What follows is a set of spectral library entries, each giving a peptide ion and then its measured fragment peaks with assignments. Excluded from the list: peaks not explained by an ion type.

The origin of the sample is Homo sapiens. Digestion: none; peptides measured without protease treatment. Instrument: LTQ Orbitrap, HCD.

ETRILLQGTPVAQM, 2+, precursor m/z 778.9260
150.0576 ... 7 y1, 213.0861 ... 7 b2-18, 260.1052 ... 38 y2-18, 261.0892 ... 21 y2-17, 268.1646 ... 26 PVA internal,
278.1155 ... 13 y2, 332.1264 ... 14 y3-17, 349.1533 ... 17 y3, 387.1956 ... 7 b3, 396.2231 ... 21 PVAQ internal,
497.7863 ... 8 b9-18(2+), 545.2731 ... 34 y5, 613.3671 ... 17 b5, 726.4480 ... 22 b6, 854.5054 ... 26 b7,
911.5272 ... 9 b8, 944.4893 ... 6 y9, 984.5804 ... 36 a9, 994.5624 ... 27 b9-18, 1012.5752 ... 100 b9,
1180.6989 ... 45 a11, 1208.6948 ... 48 b11, 1251.7366 ... 19 a12, 1279.7289 ... 45 b12
Reliability: very high, 98%

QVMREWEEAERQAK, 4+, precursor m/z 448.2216
129.1020 ... 47 y1-18, 130.0859 ... 21 y1-17, 147.1124 ... 22 y1, 159.0912 ... 40 imm(W), 200.1388 ... 15 a2,
351.6970 ... 22 y6(2+), 407.2134 ... 13 y7-18(2+), 416.2179 ... 22 y7(2+), 443.7177 ... 100 precursor-18(4+), 443.9684 ... 97 precursor-17(4+),
471.2179 ... 10 b7-18(2+), 471.7366 ... 21 y8-18(2+), 477.9022 ... 24 y11(3+), 480.7397 ... 25 y8(2+), 498.2485 ... 19 b4-17,
521.5827 ... 43 y12(3+), 535.7393 ... 16 b8-18(2+), 548.5914 ... 26 b13(3+), 554.6049 ... 13 y13(3+), 627.2908 ... 34 b5-17,
631.3514 ... 12 y5, 702.3881 ... 22 y6, 831.4330 ... 16 y7
Reliability: very high, 99%